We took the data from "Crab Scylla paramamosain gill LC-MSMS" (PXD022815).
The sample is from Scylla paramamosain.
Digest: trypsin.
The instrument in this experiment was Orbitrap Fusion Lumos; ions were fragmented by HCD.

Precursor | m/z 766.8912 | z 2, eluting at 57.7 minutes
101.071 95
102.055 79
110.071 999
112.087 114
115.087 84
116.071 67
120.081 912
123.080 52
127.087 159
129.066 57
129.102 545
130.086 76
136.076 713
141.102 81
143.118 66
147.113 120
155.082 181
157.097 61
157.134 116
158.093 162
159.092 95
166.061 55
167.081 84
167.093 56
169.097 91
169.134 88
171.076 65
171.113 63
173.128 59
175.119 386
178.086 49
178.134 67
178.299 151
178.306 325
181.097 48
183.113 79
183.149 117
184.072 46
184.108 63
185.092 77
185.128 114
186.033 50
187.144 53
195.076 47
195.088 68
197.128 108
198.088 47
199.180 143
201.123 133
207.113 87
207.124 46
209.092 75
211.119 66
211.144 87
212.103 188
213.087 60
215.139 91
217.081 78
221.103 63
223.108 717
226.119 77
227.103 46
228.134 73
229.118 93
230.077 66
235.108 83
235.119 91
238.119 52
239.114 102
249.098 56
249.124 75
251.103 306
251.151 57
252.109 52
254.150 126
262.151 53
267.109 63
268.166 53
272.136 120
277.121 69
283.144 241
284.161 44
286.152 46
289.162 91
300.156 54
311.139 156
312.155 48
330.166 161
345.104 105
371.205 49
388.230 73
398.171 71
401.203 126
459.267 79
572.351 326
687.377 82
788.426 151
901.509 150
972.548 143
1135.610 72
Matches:
#1 SYFYAITDLAVGGR	secure, 99%
Backbone bonds with an ion: 11 of 13
Protein: Laminin subunit gamma-1 (O3P69_006102, A0AAW0U5X4)
Order not fixed by the main ion series: S1-Y2
Annotated peaks: immonium R-NH3 = 112.09; immonium F = 120.08; immonium Y = 136.08; y1-NH3 = 158.09; y1 = 175.12; a2 = 223.11; internal AVG = 228.13; b2 = 251.10; y3-NH3 = 272.14; y3 = 289.16; internal DLA = 300.16; internal ITD-H2O = 312.16; internal ITD = 330.17; y4-NH3 = 371.21; y4 = 388.23; b3 = 398.17; internal AITD = 401.20; y5 = 459.27; y6 = 572.35; y7 = 687.38; y8 = 788.43; y9 = 901.51; y10 = 972.55; y11 = 1135.61